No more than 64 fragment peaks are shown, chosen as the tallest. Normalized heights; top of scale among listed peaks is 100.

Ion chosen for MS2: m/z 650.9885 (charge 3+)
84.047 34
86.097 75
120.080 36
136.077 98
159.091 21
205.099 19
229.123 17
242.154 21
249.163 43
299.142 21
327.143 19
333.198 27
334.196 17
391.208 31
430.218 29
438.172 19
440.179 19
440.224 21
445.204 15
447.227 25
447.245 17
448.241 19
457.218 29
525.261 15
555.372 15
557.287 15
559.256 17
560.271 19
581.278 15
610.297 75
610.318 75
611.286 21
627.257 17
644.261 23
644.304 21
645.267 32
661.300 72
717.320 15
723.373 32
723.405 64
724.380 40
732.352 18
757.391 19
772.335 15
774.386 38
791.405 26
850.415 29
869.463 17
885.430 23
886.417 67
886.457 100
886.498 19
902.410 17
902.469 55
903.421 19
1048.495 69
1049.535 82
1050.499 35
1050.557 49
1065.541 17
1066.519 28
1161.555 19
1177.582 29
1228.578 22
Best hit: FGIGDGNLQYYLYNWK - firm
Molecular formula: C94H127N21O25; Calculated monoisotopic mass: 1949.9312 Da; Precursor error: +6.4 ppm; Intensity explained: 42%; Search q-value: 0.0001; Protein match: Glycylpeptide N-tetradecanoyltransferase 1 (NMT1, P30419); Protein's organism: Homo sapiens; Measured neutral mass: 1949.944 Da
What each peak is: {"886.457": "y(6)", "136.077": "immonium Y", "1049.535": "y(7)", "86.097": "immonium L/I", "610.297": "y(4)", "661.300": "b(7)", "1048.495": "b(10)-NH3", "774.386": "b(8)", "120.080": "immonium F", "430.218": "y(3)-NH3", "1177.582": "y(8)", "333.198": "y(2)", "885.430": "b(9)-NH3", "1228.578": "b(11)", "440.224": "YYL internal", "159.091": "immonium W", "205.099": "b(2)", "447.245": "y(3)", "525.261": "y(7)++"}

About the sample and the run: The biological material was derived from Homo sapiens. Cleavage enzyme: trypsin. The instrument used was TripleTOF 5600.